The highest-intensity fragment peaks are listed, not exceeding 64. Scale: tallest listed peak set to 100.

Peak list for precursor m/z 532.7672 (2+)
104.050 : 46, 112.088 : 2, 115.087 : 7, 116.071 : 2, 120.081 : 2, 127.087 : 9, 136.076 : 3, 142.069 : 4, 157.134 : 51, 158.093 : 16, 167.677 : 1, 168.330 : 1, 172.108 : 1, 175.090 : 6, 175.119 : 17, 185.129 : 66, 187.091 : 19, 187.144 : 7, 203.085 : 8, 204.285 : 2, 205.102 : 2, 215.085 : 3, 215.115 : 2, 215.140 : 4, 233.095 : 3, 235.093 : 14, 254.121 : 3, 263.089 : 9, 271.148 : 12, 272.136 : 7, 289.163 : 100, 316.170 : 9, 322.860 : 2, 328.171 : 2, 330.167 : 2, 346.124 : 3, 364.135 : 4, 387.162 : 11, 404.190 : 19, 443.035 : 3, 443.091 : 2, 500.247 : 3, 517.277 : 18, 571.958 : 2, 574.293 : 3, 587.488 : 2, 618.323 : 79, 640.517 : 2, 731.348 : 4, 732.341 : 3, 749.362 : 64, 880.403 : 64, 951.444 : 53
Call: IAMMTLDGGR
Reliability: 99%
Mods: none
Intensity explained: 83%
Source protein: Cyclohex-1-ene-1-carbonyl-CoA dehydrogenase (bcd, A0A0B7GY05)
Protein positions: 236-245
Measured neutral mass: 1063.520 Da
Peak annotations: 112.088: imm R-NH3, 157.134: a2, 158.093: y1-NH3, 175.090: internal AM-CO, 175.119: y1, 185.129: b2, 187.144: internal TL-CO, 203.085: internal AM, 205.102: internal MT-CO, 215.085: internal MT-H2O, 215.115: y2-NH3, 215.140: internal TL, 233.095: internal MT, 235.093: internal MM-CO, 263.089: internal MM, 272.136: y3-NH3, 289.163: y3, 316.170: b3, 330.167: internal TLD, 346.124: internal MMT-H2O, 364.135: internal MMT, 387.162: y4-NH3, 404.190: y4, 500.247: y5-NH3, 517.277: y5, 618.323: y6, 731.348: y7-H2O, 732.341: y7-NH3, 749.362: y7, 880.403: y8, 951.444: y9

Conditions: The proteins underwent trypsin digestion. Data acquired on Q Exactive.